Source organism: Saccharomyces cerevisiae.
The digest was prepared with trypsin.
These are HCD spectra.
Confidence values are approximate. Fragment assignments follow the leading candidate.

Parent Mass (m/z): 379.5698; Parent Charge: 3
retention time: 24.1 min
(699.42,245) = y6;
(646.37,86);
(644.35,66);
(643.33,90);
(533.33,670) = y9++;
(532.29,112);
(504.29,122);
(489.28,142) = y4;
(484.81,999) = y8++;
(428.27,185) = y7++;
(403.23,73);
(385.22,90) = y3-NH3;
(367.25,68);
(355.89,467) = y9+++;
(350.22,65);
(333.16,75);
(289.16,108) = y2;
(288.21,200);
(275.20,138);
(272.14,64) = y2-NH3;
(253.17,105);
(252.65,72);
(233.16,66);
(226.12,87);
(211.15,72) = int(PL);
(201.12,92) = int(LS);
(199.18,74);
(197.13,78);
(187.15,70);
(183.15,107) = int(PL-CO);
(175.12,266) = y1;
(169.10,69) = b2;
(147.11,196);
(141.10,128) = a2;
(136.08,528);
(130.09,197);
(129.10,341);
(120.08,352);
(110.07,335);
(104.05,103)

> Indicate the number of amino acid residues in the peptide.
Residues: 10.

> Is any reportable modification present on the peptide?
Negative.

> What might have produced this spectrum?
APLRPLSINR (almost certain, 99%)